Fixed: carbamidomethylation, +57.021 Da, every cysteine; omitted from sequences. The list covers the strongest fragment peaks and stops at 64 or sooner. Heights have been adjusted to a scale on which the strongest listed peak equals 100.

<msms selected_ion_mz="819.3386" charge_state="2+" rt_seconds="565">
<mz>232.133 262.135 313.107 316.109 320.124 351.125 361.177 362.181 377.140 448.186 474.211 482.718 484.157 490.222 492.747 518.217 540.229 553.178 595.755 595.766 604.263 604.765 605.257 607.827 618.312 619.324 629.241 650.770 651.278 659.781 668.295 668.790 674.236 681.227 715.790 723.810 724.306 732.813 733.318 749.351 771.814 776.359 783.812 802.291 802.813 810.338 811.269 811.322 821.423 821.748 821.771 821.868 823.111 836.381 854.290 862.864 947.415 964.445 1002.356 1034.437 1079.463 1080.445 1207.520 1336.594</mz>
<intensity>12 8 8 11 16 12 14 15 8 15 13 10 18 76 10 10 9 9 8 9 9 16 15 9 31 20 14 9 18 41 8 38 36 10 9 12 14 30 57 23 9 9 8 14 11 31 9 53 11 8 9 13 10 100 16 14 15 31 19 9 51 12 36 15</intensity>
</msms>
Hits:
1. [Acetyl]-MEQQDQSMKEEGR [firm]
Modified residues: acetylation on the N-terminus; Formula: C63H104N20O27S2; Calculated monoisotopic mass: 1636.6821 Da; Explained intensity: 52%; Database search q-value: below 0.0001; Precursor neutral mass: 1636.663 Da
Marked peaks:
836.381 → y7
490.222 → y4
1079.463 → y9
659.781 → y11-NH3(2+)
1207.520 → y10
674.236 → b5
810.338 → parent-H2O(2+)
618.312 → y5
964.445 → y8
732.813 → y12(2+)
749.351 → y6
1002.356 → b8-H2O
947.415 → y8-NH3
802.291 → b6
724.306 → y12-NH3(2+)
361.177 → y3
474.211 → y8-NH3(2+)
723.810 → y12-H2O(2+)
316.109 → int EEG
518.217 → int MKEE
482.718 → y8(2+)
604.263 → y10(2+)
668.295 → y11(2+)
595.755 → y10-NH3(2+)

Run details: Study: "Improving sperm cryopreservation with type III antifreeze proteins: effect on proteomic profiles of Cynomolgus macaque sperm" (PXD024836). The study asks how antifreeze protein III (AFP III) protects cynomolgus macaque sperm during cryopreservation. Sperm proteomes of three groups were compared: fresh sperm, sperm frozen-thawed without AFP III, and sperm frozen-thawed with 0.1 µg/ml AFP III. Washed sperm were sonicated in lysis buffer, and protein was quantified by BCA and digested with trypsin. Peptides were separated on a 25 cm C18 column with a nanoElute UHPLC and analysed label-free on a timsTOF Pro in PASEF mode. Proteins were subjected to digestion with trypsin. Recorded on timsTOF Pro.